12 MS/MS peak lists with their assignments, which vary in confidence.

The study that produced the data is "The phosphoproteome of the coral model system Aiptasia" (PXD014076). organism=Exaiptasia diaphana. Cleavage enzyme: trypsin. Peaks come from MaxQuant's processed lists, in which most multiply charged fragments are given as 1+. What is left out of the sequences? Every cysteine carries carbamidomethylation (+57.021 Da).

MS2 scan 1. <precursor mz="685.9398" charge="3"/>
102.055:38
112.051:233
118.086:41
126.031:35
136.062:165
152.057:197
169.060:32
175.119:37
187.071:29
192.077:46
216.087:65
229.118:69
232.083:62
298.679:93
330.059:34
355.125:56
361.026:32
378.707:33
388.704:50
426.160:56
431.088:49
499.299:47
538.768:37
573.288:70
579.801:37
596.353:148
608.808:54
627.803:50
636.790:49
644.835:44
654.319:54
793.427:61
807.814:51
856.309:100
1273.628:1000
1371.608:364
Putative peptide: EGEGAEAAS(+79.97)PGEQS(+79.97)PPVQR
Certainty: 0.90
What each peak is:
102.055:38 <a1>
112.051:233 <none>
118.086:41 <none>
126.031:35 <none>
136.062:165 <none>
152.057:197 <none>
169.060:32 <b2-H2O>
175.119:37 <y1>
187.071:29 <b2>
192.077:46 <none>
216.087:65 <none>
229.118:69 <none>
232.083:62 <none>
298.679:93 <y5 2+>
330.059:34 <none>
355.125:56 <b4-H2O>
361.026:32 <none>
378.707:33 <none>
388.704:50 <none>
426.160:56 <b5-H2O>
431.088:49 <none>
499.299:47 <y4>
538.768:37 <none>
573.288:70 <none>
579.801:37 <none>
596.353:148 <y5>
608.808:54 <none>
627.803:50 <none>
636.790:49 <none>
644.835:44 <none>
654.319:54 <none>
793.427:61 <y7-H3PO4>
807.814:51 <none>
856.309:100 <none>
1273.628:1000 <none>
1371.608:364 <none>

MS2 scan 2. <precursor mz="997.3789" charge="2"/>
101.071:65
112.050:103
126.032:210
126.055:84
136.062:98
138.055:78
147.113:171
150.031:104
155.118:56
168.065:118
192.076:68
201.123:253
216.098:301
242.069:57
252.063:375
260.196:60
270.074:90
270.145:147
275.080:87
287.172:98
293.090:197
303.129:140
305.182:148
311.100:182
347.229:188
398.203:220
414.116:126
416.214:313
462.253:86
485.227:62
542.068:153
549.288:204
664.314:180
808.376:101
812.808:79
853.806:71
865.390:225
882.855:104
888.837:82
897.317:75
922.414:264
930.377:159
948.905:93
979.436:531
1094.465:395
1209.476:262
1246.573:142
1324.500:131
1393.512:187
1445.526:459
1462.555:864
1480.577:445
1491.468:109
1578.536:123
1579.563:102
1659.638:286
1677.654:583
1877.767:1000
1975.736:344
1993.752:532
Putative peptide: LSSQSS(+79.97)DDDGGGGSDSDSLK
Certainty: 0.90
Other possibilities: LSSQS(+79.97)SDDDGGGGSDSDSLK (confidence 0.10)
The doubt is over which residue is modified.
What each peak is (first sequence):
101.071:65 <immonium Q>
112.050:103 <none>
126.032:210 <none>
126.055:84 <none>
136.062:98 <none>
138.055:78 <none>
147.113:171 <y1>
150.031:104 <none>
155.118:56 <none>
168.065:118 <none>
192.076:68 <none>
201.123:253 <b2>
216.098:301 <none>
242.069:57 <none>
252.063:375 <none>
260.196:60 <y2>
270.074:90 <none>
270.145:147 <b3-H2O>
275.080:87 <none>
287.172:98 <none>
293.090:197 <none>
303.129:140 <internal SSQ>
305.182:148 <none>
311.100:182 <none>
347.229:188 <y3>
398.203:220 <b4-H2O>
414.116:126 <none>
416.214:313 <b4>
462.253:86 <y4>
485.227:62 <b5-H2O>
542.068:153 <none>
549.288:204 <y5>
664.314:180 <y6>
808.376:101 <y8>
812.808:79 <none>
853.806:71 <y17 2+>
865.390:225 <y9>
882.855:104 <none>
888.837:82 <none>
897.317:75 <y18 2+>
922.414:264 <y10>
930.377:159 <none>
948.905:93 <none>
979.436:531 <y11>
1094.465:395 <y12>
1209.476:262 <y13>
1246.573:142 <none>
1324.500:131 <y14>
1393.512:187 <y15-H3PO4>
1445.526:459 <none>
1462.555:864 <none>
1480.577:445 <y16-H3PO4>
1491.468:109 <none>
1578.536:123 <y16>
1579.563:102 <none>
1659.638:286 <none>
1677.654:583 <none>
1877.767:1000 <none>
1975.736:344 <none>
1993.752:532 <parent>

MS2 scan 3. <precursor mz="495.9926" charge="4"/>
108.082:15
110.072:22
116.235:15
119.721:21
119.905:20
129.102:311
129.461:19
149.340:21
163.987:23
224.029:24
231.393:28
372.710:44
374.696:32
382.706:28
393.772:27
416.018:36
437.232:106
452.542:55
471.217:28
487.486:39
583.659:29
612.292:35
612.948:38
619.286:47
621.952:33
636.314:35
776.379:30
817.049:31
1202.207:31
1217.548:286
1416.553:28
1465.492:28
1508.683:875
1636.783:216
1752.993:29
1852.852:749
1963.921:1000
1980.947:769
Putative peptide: KSEKPGHGGDDEQTPSRR
Certainty: 0.90
What each peak is:
108.082:15 <none>
110.072:22 <immonium H>
116.235:15 <none>
119.721:21 <none>
119.905:20 <none>
129.102:311 <none>
129.461:19 <none>
149.340:21 <none>
163.987:23 <none>
224.029:24 <none>
231.393:28 <none>
372.710:44 <y6 2+>
374.696:32 <none>
382.706:28 <b7 2+>
393.772:27 <none>
416.018:36 <none>
437.232:106 <y7 2+>
452.542:55 <none>
471.217:28 <y13 3+>
487.486:39 <none>
583.659:29 <none>
612.292:35 <none>
612.948:38 <none>
619.286:47 <b12 2+>
621.952:33 <none>
636.314:35 <none>
776.379:30 <none>
817.049:31 <none>
1202.207:31 <none>
1217.548:286 <y11>
1416.553:28 <none>
1465.492:28 <none>
1508.683:875 <y14>
1636.783:216 <y15>
1752.993:29 <none>
1852.852:749 <y17>
1963.921:1000 <none>
1980.947:769 <parent>

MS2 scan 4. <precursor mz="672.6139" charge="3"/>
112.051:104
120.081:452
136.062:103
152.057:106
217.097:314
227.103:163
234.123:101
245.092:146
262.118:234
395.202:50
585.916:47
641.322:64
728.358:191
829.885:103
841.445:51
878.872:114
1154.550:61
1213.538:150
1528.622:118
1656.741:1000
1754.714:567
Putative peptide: FNPEFEDS(+79.97)ELSEVEHK
Certainty: 0.90
What each peak is:
112.051:104 <none>
120.081:452 <immonium F>
136.062:103 <none>
152.057:106 <none>
217.097:314 <none>
227.103:163 <internal PE>
234.123:101 <a2>
245.092:146 <b2-NH3>
262.118:234 <b2>
395.202:50 <y3-H2O>
585.916:47 <none>
641.322:64 <y5>
728.358:191 <y6>
829.885:103 <none>
841.445:51 <y7>
878.872:114 <none>
1154.550:61 <none>
1213.538:150 <none>
1528.622:118 <y12>
1656.741:1000 <y14-H3PO4>
1754.714:567 <y14>

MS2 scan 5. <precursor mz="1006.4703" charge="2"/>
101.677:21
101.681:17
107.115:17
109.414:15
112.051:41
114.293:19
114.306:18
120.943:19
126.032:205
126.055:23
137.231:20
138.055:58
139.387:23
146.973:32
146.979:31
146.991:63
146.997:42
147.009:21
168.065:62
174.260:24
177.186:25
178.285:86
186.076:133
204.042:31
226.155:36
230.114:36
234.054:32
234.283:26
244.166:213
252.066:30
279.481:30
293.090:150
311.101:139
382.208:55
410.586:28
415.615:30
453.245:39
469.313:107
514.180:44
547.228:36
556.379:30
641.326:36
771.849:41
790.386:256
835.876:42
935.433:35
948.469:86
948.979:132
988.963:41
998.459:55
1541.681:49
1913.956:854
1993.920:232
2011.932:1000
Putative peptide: AASLGASTSSSSNTPGS(+79.97)PKPK
Certainty: 0.90
What each peak is:
101.677:21 <none>
101.681:17 <none>
107.115:17 <none>
109.414:15 <none>
112.051:41 <none>
114.293:19 <none>
114.306:18 <none>
120.943:19 <none>
126.032:205 <none>
126.055:23 <none>
137.231:20 <none>
138.055:58 <none>
139.387:23 <none>
146.973:32 <none>
146.979:31 <none>
146.991:63 <none>
146.997:42 <none>
147.009:21 <none>
168.065:62 <none>
174.260:24 <none>
177.186:25 <none>
178.285:86 <none>
186.076:133 <none>
204.042:31 <none>
226.155:36 <y2-H2O>
230.114:36 <b3>
234.054:32 <none>
234.283:26 <none>
244.166:213 <y2>
252.066:30 <none>
279.481:30 <none>
293.090:150 <none>
311.101:139 <none>
382.208:55 <b5-H2O>
410.586:28 <none>
415.615:30 <none>
453.245:39 <b6-H2O>
469.313:107 <y4>
514.180:44 <none>
547.228:36 <none>
556.379:30 <none>
641.326:36 <b8-H2O>
771.849:41 <none>
790.386:256 <y7>
835.876:42 <none>
935.433:35 <y19 2+>
948.469:86 <none>
948.979:132 <none>
988.963:41 <none>
998.459:55 <none>
1541.681:49 <y15>
1913.956:854 <none>
1993.920:232 <none>
2011.932:1000 <parent>

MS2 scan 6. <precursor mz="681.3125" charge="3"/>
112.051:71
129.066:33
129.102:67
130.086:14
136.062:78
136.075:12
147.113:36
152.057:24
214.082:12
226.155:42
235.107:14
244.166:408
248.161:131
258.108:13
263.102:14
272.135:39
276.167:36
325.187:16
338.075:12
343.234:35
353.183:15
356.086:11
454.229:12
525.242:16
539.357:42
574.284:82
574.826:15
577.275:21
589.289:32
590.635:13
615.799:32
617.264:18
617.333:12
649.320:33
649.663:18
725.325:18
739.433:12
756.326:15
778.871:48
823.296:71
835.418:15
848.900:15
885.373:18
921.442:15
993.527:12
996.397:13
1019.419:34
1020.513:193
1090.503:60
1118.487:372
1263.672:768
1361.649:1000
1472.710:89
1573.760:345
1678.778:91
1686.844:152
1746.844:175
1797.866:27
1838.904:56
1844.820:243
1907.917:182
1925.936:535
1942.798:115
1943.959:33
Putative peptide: S(+79.97)STLTLEHNNYKPNDTK
Certainty: 0.65
Other possibilities: SS(+79.97)TLTLEHNNYKPNDTK (confidence 0.20)
The doubt is over which residue is modified.
What each peak is (first sequence):
112.051:71 <none>
129.066:33 <none>
129.102:67 <y1-H2O>
130.086:14 <y1-NH3>
136.062:78 <none>
136.075:12 <immonium Y>
147.113:36 <y1>
152.057:24 <none>
214.082:12 <none>
226.155:42 <none>
235.107:14 <none>
244.166:408 <none>
248.161:131 <y2>
258.108:13 <b3-H3PO4>
263.102:14 <none>
272.135:39 <none>
276.167:36 <none>
325.187:16 <none>
338.075:12 <b3-H2O>
343.234:35 <none>
353.183:15 <none>
356.086:11 <b3>
454.229:12 <none>
525.242:16 <none>
539.357:42 <none>
574.284:82 <y5>
574.826:15 <none>
577.275:21 <none>
589.289:32 <none>
590.635:13 <none>
615.799:32 <y10 2+>
617.264:18 <none>
617.333:12 <none>
649.320:33 <none>
649.663:18 <none>
725.325:18 <none>
739.433:12 <none>
756.326:15 <none>
778.871:48 <y13-NH3 2+>
823.296:71 <none>
835.418:15 <y14-NH3 2+>
848.900:15 <b15-H3PO4 2+>
885.373:18 <none>
921.442:15 <none>
993.527:12 <none>
996.397:13 <none>
1019.419:34 <none>
1020.513:193 <none>
1090.503:60 <none>
1118.487:372 <none>
1263.672:768 <none>
1361.649:1000 <none>
1472.710:89 <y12>
1573.760:345 <y13>
1678.778:91 <none>
1686.844:152 <y14>
1746.844:175 <none>
1797.866:27 <none>
1838.904:56 <none>
1844.820:243 <none>
1907.917:182 <none>
1925.936:535 <none>
1942.798:115 <none>
1943.959:33 <none>

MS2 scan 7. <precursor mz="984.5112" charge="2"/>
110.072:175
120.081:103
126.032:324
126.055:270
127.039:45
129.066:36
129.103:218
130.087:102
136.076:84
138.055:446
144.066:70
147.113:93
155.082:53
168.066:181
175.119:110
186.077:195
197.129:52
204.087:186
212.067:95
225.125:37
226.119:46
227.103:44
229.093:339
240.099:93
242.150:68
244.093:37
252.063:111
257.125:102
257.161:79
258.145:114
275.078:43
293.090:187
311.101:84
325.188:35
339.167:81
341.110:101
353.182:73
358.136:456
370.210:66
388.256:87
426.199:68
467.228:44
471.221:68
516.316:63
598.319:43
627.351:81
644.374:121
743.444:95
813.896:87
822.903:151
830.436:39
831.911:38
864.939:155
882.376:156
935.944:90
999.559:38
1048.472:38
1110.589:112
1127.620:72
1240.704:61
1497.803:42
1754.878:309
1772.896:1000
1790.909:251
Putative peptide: NNEIEQLQQQVQQLQK
Certainty: 0.99
What each peak is:
110.072:175 <none>
120.081:103 <none>
126.032:324 <none>
126.055:270 <none>
127.039:45 <none>
129.066:36 <none>
129.103:218 <y1-H2O>
130.087:102 <y1-NH3>
136.076:84 <none>
138.055:446 <none>
144.066:70 <none>
147.113:93 <y1>
155.082:53 <none>
168.066:181 <none>
175.119:110 <none>
186.077:195 <none>
197.129:52 <none>
204.087:186 <none>
212.067:95 <b2-NH3>
225.125:37 <none>
226.119:46 <none>
227.103:44 <none>
229.093:339 <b2>
240.099:93 <none>
242.150:68 <none>
244.093:37 <none>
252.063:111 <none>
257.125:102 <none>
257.161:79 <y2-H2O>
258.145:114 <y2-NH3>
275.078:43 <none>
293.090:187 <none>
311.101:84 <none>
325.188:35 <none>
339.167:81 <none>
341.110:101 <b3-NH3>
353.182:73 <none>
358.136:456 <b3>
370.210:66 <internal QLQ>
388.256:87 <y3>
426.199:68 <none>
467.228:44 <none>
471.221:68 <b4>
516.316:63 <y4>
598.319:43 <none>
627.351:81 <y5-NH3>
644.374:121 <y5>
743.444:95 <y6>
813.896:87 <none>
822.903:151 <none>
830.436:39 <none>
831.911:38 <none>
864.939:155 <none>
882.376:156 <none>
935.944:90 <none>
999.559:38 <y8>
1048.472:38 <none>
1110.589:112 <y9-NH3>
1127.620:72 <y9>
1240.704:61 <y10>
1497.803:42 <y12>
1754.878:309 <none>
1772.896:1000 <none>
1790.909:251 <none>

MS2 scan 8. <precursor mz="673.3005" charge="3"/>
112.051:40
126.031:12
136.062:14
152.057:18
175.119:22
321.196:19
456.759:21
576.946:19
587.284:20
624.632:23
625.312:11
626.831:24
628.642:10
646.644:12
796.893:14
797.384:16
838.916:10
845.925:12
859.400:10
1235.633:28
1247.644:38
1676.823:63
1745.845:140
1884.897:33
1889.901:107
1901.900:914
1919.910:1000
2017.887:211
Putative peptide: S(+79.97)SSFNYPQDRDRNPVR
Certainty: 0.40
Other possibilities: SSS(+79.97)FNYPQDRDRNPVR (confidence 0.30); SS(+79.97)SFNYPQDRDRNPVR (confidence 0.15)
The doubt is over which residue is modified.
What each peak is (first sequence):
112.051:40 <none>
126.031:12 <none>
136.062:14 <none>
152.057:18 <none>
175.119:22 <y1>
321.196:19 <y5 2+>
456.759:21 <y7 2+>
576.946:19 <none>
587.284:20 <none>
624.632:23 <none>
625.312:11 <none>
626.831:24 <y10 2+>
628.642:10 <none>
646.644:12 <none>
796.893:14 <none>
797.384:16 <none>
838.916:10 <y13 2+>
845.925:12 <none>
859.400:10 <none>
1235.633:28 <y10-NH3>
1247.644:38 <none>
1676.823:63 <y13>
1745.845:140 <y14-H2O>
1884.897:33 <none>
1889.901:107 <none>
1901.900:914 <none>
1919.910:1000 <none>
2017.887:211 <parent>

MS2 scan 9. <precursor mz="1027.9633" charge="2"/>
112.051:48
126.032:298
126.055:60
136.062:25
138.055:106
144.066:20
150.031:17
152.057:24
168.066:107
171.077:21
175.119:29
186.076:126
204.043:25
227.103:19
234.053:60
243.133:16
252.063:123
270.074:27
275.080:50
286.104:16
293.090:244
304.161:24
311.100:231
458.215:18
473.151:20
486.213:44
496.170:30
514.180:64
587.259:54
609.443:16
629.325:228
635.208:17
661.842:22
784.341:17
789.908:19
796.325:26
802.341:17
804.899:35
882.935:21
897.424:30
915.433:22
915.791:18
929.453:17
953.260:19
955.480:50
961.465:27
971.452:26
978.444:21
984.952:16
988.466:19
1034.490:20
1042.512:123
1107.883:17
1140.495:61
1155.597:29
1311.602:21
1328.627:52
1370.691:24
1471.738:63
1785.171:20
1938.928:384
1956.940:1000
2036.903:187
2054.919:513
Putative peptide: SNFHTNTISGSLS(+79.97)PEVER
Certainty: 0.98
What each peak is:
112.051:48 <none>
126.032:298 <none>
126.055:60 <none>
136.062:25 <none>
138.055:106 <none>
144.066:20 <none>
150.031:17 <none>
152.057:24 <none>
168.066:107 <none>
171.077:21 <none>
175.119:29 <y1>
186.076:126 <none>
204.043:25 <none>
227.103:19 <none>
234.053:60 <none>
243.133:16 <none>
252.063:123 <none>
270.074:27 <none>
275.080:50 <none>
286.104:16 <none>
293.090:244 <none>
304.161:24 <y2>
311.100:231 <none>
458.215:18 <a4>
473.151:20 <none>
486.213:44 <b4>
496.170:30 <none>
514.180:64 <none>
587.259:54 <b5>
609.443:16 <none>
629.325:228 <y5>
635.208:17 <none>
661.842:22 <none>
784.341:17 <b7-H2O>
789.908:19 <none>
796.325:26 <y6>
802.341:17 <b7>
804.899:35 <y15-H3PO4 2+>
882.935:21 <none>
897.424:30 <b8-H2O>
915.433:22 <b8>
915.791:18 <none>
929.453:17 <none>
953.260:19 <none>
955.480:50 <y9-H3PO4>
961.465:27 <none>
971.452:26 <none>
978.444:21 <y8-H2O>
984.952:16 <none>
988.466:19 <none>
1034.490:20 <none>
1042.512:123 <y10-H3PO4>
1107.883:17 <none>
1140.495:61 <y10>
1155.597:29 <y11-H3PO4>
1311.602:21 <none>
1328.627:52 <b13-H3PO4>
1370.691:24 <y13-H3PO4>
1471.738:63 <y14-H3PO4>
1785.171:20 <none>
1938.928:384 <none>
1956.940:1000 <none>
2036.903:187 <none>
2054.919:513 <parent>

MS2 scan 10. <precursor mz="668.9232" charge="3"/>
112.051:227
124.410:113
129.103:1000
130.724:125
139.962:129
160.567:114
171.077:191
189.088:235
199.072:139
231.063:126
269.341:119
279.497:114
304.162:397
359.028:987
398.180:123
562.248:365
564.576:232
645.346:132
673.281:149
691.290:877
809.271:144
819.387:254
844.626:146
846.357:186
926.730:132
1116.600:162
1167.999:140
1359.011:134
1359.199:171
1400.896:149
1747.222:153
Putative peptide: S(+79.97)ESEDEKDADKEEEER
Certainty: 0.85
Other possibilities: SES(+79.97)EDEKDADKEEEER (confidence 0.05)
The doubt is over which residue is modified.
What each peak is (first sequence):
112.051:227 <none>
124.410:113 <none>
129.103:1000 <none>
130.724:125 <none>
139.962:129 <none>
160.567:114 <none>
171.077:191 <none>
189.088:235 <none>
199.072:139 <b2-H3PO4>
231.063:126 <none>
269.341:119 <none>
279.497:114 <none>
304.162:397 <y2>
359.028:987 <none>
398.180:123 <none>
562.248:365 <y4>
564.576:232 <none>
645.346:132 <none>
673.281:149 <y5-H2O>
691.290:877 <y5>
809.271:144 <none>
819.387:254 <y6>
844.626:146 <none>
846.357:186 <y14-NH3 2+>
926.730:132 <none>
1116.600:162 <none>
1167.999:140 <none>
1359.011:134 <none>
1359.199:171 <none>
1400.896:149 <none>
1747.222:153 <none>

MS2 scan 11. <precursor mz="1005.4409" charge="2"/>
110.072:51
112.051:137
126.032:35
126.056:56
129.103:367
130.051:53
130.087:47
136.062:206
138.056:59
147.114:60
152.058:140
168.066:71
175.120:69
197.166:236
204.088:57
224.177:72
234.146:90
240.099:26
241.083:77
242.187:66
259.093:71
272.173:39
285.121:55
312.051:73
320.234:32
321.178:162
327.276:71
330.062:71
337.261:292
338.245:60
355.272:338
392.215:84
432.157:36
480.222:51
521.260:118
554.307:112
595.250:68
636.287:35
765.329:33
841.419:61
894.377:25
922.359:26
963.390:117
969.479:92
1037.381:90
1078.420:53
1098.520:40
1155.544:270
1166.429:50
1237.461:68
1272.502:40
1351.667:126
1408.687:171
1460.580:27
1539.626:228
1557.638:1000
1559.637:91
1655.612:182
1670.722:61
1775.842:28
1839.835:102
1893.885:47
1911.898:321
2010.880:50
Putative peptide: KLIPSTGHDS(+79.97)EEDEASSK
Certainty: 0.99
What each peak is:
110.072:51 <immonium H>
112.051:137 <none>
126.032:35 <none>
126.056:56 <none>
129.103:367 <y1-H2O>
130.051:53 <none>
130.087:47 <y1-NH3>
136.062:206 <none>
138.056:59 <none>
147.114:60 <y1>
152.058:140 <none>
168.066:71 <none>
175.120:69 <none>
197.166:236 <none>
204.088:57 <none>
224.177:72 <b2-H2O>
234.146:90 <y2>
240.099:26 <none>
241.083:77 <internal EE-H2O>
242.187:66 <b2>
259.093:71 <internal EE>
272.173:39 <none>
285.121:55 <none>
312.051:73 <none>
320.234:32 <none>
321.178:162 <y3>
327.276:71 <a3>
330.062:71 <none>
337.261:292 <b3-H2O>
338.245:60 <b3-NH3>
355.272:338 <b3>
392.215:84 <y4>
432.157:36 <none>
480.222:51 <internal PSTGH>
521.260:118 <y5>
554.307:112 <none>
595.250:68 <internal PSTGHD>
636.287:35 <y6>
765.329:33 <y7>
841.419:61 <none>
894.377:25 <y8>
922.359:26 <none>
963.390:117 <y9-H3PO4>
969.479:92 <none>
1037.381:90 <none>
1078.420:53 <y10-H3PO4>
1098.520:40 <none>
1155.544:270 <none>
1166.429:50 <none>
1237.461:68 <none>
1272.502:40 <y12-H3PO4>
1351.667:126 <none>
1408.687:171 <none>
1460.580:27 <y14-H3PO4>
1539.626:228 <none>
1557.638:1000 <y15-H3PO4>
1559.637:91 <none>
1655.612:182 <y15>
1670.722:61 <y16-H3PO4>
1775.842:28 <none>
1839.835:102 <none>
1893.885:47 <none>
1911.898:321 <none>
2010.880:50 <none>

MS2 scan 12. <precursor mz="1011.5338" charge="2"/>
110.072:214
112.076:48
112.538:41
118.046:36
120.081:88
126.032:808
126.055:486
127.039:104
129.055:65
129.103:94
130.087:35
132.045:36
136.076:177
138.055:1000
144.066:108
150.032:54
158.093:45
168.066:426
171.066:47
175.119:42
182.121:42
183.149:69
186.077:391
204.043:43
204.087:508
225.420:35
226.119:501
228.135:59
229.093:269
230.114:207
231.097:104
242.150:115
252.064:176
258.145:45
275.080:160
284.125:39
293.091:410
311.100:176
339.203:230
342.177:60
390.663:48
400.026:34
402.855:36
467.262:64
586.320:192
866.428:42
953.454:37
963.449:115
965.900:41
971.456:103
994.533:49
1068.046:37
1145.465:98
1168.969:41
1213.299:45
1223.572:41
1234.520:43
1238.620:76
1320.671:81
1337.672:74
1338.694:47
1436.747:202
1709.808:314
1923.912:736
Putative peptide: NNLTSINSGLHSVVPQIQT
Certainty: 0.90
What each peak is:
110.072:214 <immonium H>
112.076:48 <none>
112.538:41 <none>
118.046:36 <none>
120.081:88 <none>
126.032:808 <none>
126.055:486 <none>
127.039:104 <none>
129.055:65 <none>
129.103:94 <none>
130.087:35 <none>
132.045:36 <none>
136.076:177 <none>
138.055:1000 <none>
144.066:108 <none>
150.032:54 <none>
158.093:45 <none>
168.066:426 <none>
171.066:47 <none>
175.119:42 <none>
182.121:42 <none>
183.149:69 <none>
186.077:391 <none>
204.043:43 <none>
204.087:508 <none>
225.420:35 <none>
226.119:501 <none>
228.135:59 <none>
229.093:269 <b2>
230.114:207 <y2-H2O>
231.097:104 <y2-NH3>
242.150:115 <none>
252.064:176 <none>
258.145:45 <none>
275.080:160 <none>
284.125:39 <none>
293.091:410 <none>
311.100:176 <none>
339.203:230 <none>
342.177:60 <b3>
390.663:48 <none>
400.026:34 <none>
402.855:36 <none>
467.262:64 <none>
586.320:192 <y5>
866.428:42 <none>
953.454:37 <none>
963.449:115 <none>
965.900:41 <none>
971.456:103 <none>
994.533:49 <none>
1068.046:37 <none>
1145.465:98 <none>
1168.969:41 <none>
1213.299:45 <none>
1223.572:41 <none>
1234.520:43 <none>
1238.620:76 <b12>
1320.671:81 <none>
1337.672:74 <b13>
1338.694:47 <none>
1436.747:202 <b14>
1709.808:314 <none>
1923.912:736 <none>